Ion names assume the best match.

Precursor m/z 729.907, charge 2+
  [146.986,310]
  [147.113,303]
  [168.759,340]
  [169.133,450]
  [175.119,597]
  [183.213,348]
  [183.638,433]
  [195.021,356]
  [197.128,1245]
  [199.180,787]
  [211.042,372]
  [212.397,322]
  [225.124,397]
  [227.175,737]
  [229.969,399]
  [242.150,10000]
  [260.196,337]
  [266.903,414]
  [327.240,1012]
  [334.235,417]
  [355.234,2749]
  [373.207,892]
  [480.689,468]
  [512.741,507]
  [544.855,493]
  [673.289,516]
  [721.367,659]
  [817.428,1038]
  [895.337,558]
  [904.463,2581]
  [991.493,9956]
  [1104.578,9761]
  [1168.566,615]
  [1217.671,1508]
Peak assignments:
147.113 → y1
199.180 → internal LL-CO
227.175 → internal LL
242.150 → b3
260.196 → y2
327.240 → a4
355.234 → b4
817.428 → y7
904.463 → y8
991.493 → y9
1104.578 → y10
1217.671 → y11
Interpretation: GALLLSSGELEELK
Certainty: 99%
Modified residues: none
Elemental formula: C64H111N15O23
Backbone bonds with an ion: 7 of 13
From protein: Golgb1 protein (Golgb1, B2RWW2)
Residues: 493-506
Taxon: Mus musculus

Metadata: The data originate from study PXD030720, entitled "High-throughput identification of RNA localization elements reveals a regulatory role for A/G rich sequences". This one is from Mus musculus. The sample: material: RNA pull-down eluate from differentiated neuronal cell lysate; extract: desthiobiotinylated RNA affinity purification. The digesting enzyme was trypsin. MS instrument: Q Exactive HF. Multiply charged fragments may be listed at their singly charged m/z, since the data were charge-deconvoluted.